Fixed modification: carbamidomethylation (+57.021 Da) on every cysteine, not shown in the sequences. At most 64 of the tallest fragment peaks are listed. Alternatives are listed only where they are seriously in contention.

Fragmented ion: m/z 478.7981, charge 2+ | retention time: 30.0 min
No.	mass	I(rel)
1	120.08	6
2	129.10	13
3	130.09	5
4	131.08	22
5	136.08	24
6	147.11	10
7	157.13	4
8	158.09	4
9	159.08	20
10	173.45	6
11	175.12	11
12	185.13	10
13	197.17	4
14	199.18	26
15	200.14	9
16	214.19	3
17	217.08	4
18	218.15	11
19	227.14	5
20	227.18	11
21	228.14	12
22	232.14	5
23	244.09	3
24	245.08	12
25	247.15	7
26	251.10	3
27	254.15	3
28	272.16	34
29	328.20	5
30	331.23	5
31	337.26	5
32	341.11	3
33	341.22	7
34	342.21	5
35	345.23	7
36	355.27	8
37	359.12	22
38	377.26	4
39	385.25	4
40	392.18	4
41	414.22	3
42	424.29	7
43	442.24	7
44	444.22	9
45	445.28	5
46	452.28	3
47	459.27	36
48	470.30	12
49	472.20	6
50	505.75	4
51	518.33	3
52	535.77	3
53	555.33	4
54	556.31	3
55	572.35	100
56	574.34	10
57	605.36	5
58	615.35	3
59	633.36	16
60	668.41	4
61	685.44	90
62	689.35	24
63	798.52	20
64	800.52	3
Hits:
1) SAIILNLGR - secure, 99%
Mods: none
Molecular formula: C42H77N13O12
Theoretical neutral mass: 955.5815 Da
Intensity explained: 61%
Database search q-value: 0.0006
Order not fixed by the main ion series: S1-A2
Fragment matches: a2 131.08; internal-AI-CO 157.13; y1-NH3 158.09; b2 159.08; y1 175.12; internal-AI 185.13; internal-II-CO 199.18; internal-LN-CO 200.14; internal-II 227.18; internal-LN 228.14; y2 232.14; b3-H2O 254.15; b3 272.16; y3-NH3 328.20; internal-ILN 341.22; y3 345.23; b4 385.25; y4-NH3 442.24; y4 459.27; y5-NH3 555.33; y5 572.35; y6-NH3 668.41; y6 685.44; y7 798.52

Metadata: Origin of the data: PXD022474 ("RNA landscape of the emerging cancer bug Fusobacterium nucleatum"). Species: Fusobacterium nucleatum subsp. nucleatum ATCC 23726. Cleavage enzyme: trypsin. Acquired on Orbitrap Fusion with HCD.